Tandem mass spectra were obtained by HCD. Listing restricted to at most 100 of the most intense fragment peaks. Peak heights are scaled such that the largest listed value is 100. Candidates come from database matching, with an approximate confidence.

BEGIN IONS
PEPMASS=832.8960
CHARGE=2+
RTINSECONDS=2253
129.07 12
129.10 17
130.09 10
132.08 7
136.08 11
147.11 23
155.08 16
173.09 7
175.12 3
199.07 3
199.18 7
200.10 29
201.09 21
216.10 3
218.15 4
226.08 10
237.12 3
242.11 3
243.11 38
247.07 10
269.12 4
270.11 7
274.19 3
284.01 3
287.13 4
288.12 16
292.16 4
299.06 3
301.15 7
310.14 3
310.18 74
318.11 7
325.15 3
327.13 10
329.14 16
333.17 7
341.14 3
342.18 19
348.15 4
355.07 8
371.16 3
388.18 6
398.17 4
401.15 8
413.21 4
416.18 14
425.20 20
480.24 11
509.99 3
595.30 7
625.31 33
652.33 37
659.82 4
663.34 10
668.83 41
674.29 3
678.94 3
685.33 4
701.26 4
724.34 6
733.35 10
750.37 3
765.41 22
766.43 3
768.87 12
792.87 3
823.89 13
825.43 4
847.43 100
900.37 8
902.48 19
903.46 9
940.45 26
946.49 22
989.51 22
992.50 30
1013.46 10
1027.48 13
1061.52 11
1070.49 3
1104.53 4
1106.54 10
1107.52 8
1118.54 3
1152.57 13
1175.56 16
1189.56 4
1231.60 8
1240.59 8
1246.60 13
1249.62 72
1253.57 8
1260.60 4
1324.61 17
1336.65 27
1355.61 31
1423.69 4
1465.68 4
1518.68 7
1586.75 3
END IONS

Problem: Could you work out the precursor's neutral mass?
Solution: The calculation (m/z − 1.00728) × 2 returns 1663.777 Da.

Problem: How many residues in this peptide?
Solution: Its length is 16 residues.

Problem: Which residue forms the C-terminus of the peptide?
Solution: K, lysine.

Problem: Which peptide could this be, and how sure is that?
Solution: GAAESPYSHLGGIDYK [0.99]

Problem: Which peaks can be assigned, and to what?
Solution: 147.11: y1+, 310.18: y2+, 425.20: y3+, 595.30: y5+, 652.33: y6+, 765.41: y7+, 902.48: y8+, 989.51: y9+, 1152.57: y10+, 1249.62: y11+, 625.31: y11++, 1336.65: y12+, 668.83: y12++, 1465.68: y13+, 733.35: y13++, 768.87: y14++, 129.07: b2+, 200.10: b3+, 329.14: b4+, 416.18: b5+, 900.37: b9+, 1013.46: b10+, 1070.49: b11+, 1240.59: b13+, 1355.61: b14+, 1518.68: b15+, 129.10: y1-H2O+, 130.09: y1-NH3+, 292.16: y2-H2O+, 1231.60: y11-H2O+, 659.82: y12-H2O++, 724.34: y13-H2O++, 398.17: b5-H2O+, 301.15: a4+, 388.18: a5+, 823.89: prec-H2O++, 173.09: internal-AE-CO, 201.09: internal-AE, 270.11: internal-AES-H2O, 288.12: internal-AES, 348.15: internal-SPY, 136.08: imm Y

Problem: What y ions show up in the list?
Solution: y1, y2, y3, y5, y6, y7, y8, y9, y10, y11, y12, y13 and y14.

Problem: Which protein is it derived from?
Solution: Ras-related protein Rab-40A (RAB40A, Q8WXH6), residues 37 to 52.